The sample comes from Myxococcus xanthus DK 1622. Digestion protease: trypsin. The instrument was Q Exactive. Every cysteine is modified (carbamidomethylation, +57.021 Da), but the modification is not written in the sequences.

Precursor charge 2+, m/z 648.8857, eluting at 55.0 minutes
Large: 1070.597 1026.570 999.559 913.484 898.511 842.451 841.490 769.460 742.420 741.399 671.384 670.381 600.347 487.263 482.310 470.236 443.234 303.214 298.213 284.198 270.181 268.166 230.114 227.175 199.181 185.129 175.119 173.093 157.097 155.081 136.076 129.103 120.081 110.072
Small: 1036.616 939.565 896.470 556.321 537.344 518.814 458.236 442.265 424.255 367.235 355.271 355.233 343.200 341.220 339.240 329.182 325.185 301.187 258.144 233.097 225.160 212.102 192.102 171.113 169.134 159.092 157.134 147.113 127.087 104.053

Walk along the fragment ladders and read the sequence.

Given a precursor m/z of 648.8857 and a charge of 2+, the neutral mass equals 1295.757 Da.

y series from the C-terminal end, starting value H2O + H+ (19.018):
y1 175.119: +156.101 = R
y? 487.263: +312.144 = an unassigned stretch
y? 600.347: +113.084 = L/I
y? 671.384: +71.037 = A
y? 742.420: +71.036 = A
y? 841.490: +99.070 = V
y? 898.511: +57.021 = G
y? 999.559: +101.048 = T
y? 1070.597: +71.038 = A
Subtract the last y ion from the whole peptide (MH+): 226.17 = possibly L/I + L/I

Reading the b ions from the N-terminus, with a proton (1.007) as the start:
b2 227.175: +226.168 = possibly L/I + L/I
b3 298.213: +71.038 = A

Putting the steps together: <226.168>ATGVAAL<312.144>R. This is not a full sequence. I and L are not distinguished.

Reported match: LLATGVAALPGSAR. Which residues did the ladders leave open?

- LL: calculated 226.168, observed 226.168
- PGSA: calculated 312.143, observed 312.144
Calculated mass 1295.756 Da; observed 1295.757 Da.

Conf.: 0.99
Identified fragments: 127.087: internal PG-CO, 129.103: internal GV-CO, 155.081: internal PG, 157.097: internal GV, 157.134: internal LA-CO, 171.113: internal VA, 173.093: internal AT, 175.119: y1+, 185.129: internal LA, 199.181: a2+, 212.102: internal ATG-H2O, 227.175: b2+, 230.114: internal ATG, 258.144: internal TGV, 268.166: internal LPG, 298.213: b3+, 329.182: internal ATGV, 343.200: internal LATG, 355.233: internal VAAL, 470.236: y5-NH3+, 487.263: y5+, 537.344: b6-H2O+, 600.347: y6+, 671.384: y7+, 742.420: y8+, 841.490: y9+, 898.511: y10+, 999.559: y11+, 1070.597: y12+